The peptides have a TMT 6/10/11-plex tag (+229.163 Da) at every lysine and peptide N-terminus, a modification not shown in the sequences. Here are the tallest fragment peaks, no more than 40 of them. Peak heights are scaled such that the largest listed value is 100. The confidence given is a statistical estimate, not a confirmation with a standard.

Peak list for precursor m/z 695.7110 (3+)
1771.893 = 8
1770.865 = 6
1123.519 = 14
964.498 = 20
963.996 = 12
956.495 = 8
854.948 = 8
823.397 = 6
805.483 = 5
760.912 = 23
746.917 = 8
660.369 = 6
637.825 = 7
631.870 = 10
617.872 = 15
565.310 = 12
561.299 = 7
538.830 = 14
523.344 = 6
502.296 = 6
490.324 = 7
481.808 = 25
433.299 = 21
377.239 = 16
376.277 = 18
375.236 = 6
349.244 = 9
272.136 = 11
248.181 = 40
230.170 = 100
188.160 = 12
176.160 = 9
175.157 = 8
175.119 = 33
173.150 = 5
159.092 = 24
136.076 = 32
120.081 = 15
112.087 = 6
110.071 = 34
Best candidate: FIKDNWEELYNR
Confidence: confident, 99%
Mods: only the fixed ones; Calculated monoisotopic mass: 2084.1097 Da; Mass error: +0.7 ppm; Species: Homo sapiens; Observed mass: 2084.111 Da
Ion assignments: 230.170 tag ion, 175.119 y1, 136.076 imm. Y, 481.808 b4++, 159.092 imm. W, 760.912 b8++, 377.239 b1, 120.081 imm. F, 538.830 b5++, 1123.519 y8, 565.310 y4, 272.136 y2-NH3, 631.870 b6++, 349.244 a1, 854.948 y11++, 490.324 b2, 112.087 imm. R-NH3, 823.397 y6

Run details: The sample comes from Homo sapiens. FASP trypsin digestion, 6-plex TMT labelling, HPLC peptide fractionation, TiO2 phosphopeptide enrichment; nano-LC (EASY-nLC 1000) C18 gradient with formic acid/acetonitrile, Orbitrap Exploris 480, DDA top-15 HCD. Sample conditions: strain: HUDEP2; material: cells; mixed conditions: wild type and HBB knockout. Proteins were proteolysed with trypsin. Tandem mass spectra were obtained by HCD.